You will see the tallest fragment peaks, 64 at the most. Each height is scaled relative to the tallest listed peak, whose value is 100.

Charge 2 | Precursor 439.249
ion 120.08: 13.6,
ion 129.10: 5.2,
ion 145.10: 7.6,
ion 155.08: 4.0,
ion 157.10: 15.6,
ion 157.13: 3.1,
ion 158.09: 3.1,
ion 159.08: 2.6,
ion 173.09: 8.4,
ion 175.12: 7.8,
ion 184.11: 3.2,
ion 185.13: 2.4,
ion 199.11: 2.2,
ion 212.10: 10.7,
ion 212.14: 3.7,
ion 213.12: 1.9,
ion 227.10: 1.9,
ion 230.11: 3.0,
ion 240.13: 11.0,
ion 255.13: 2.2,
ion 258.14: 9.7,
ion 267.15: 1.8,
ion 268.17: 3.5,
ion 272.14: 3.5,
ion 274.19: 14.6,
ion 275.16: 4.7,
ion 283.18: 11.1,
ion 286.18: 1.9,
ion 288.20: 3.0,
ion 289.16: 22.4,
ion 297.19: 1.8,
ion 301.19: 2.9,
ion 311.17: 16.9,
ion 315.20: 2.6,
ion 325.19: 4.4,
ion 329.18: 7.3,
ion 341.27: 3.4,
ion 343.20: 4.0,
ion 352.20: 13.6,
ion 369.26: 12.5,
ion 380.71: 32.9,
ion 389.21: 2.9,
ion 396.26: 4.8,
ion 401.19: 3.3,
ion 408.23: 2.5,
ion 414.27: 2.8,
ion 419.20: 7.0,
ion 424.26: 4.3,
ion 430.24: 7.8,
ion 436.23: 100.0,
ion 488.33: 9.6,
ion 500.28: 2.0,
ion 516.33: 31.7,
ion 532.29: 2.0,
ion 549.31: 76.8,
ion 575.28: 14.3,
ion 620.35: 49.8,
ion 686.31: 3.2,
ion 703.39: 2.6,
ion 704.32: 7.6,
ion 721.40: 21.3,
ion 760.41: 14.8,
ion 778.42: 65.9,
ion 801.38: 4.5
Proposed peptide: VGTAIFGGR
Confidence: high, 99%
Modifications: none | Molecular formula: C39H64N12O11 | Share of listed intensity explained: 78% | Cleavages seen: 7 of 8 | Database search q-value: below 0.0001 | Protein's organism: Akkermansia muciniphila | Precursor neutral mass: 876.483 Da | Order not fixed by the main ion series: none
Matched peaks:
120.08 immonium F
129.10 a2
145.10 internal TA-CO
155.08 internal TA-H2O
157.10 b2
157.13 internal AI-CO
158.09 y1-NH3
159.08 internal GT
173.09 internal TA
175.12 y1
185.13 internal AI
212.10 internal GTA-H2O
230.11 internal GTA
240.13 b3-H2O
258.14 b3
268.17 internal TAI-H2O
272.14 y3-NH3
275.16 y5++
286.18 internal TAI
289.16 y3
301.19 a4
311.17 b4-H2O
329.18 b4
343.20 internal GTAI
352.20 y7-H2O++
380.71 y8-H2O++
419.20 y4-NH3
424.26 b5-H2O
430.24 parent-H2O++
436.23 y4
532.29 y5-NH3
549.31 y5
620.35 y6
721.40 y7
760.41 y8-H2O
778.42 y8
Likely co-fragmented peptide: RIVFPEGEDVR [z=3] - y2 274.19, b3 369.26, y3 389.21, b4 516.33, y5 575.28, y6 704.32, y7 801.38

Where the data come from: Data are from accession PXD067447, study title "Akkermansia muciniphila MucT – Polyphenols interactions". The sample analysed here came from Akkermansia muciniphila ATCC BAA-835. Sample details: strain: MucT (ATCC BAA-835); material: cells; medium: basal medium; treatment: vehicle control; time: 21 h. The digest was prepared with trypsin. Data were collected with HCD fragmentation on Orbitrap Exploris 480.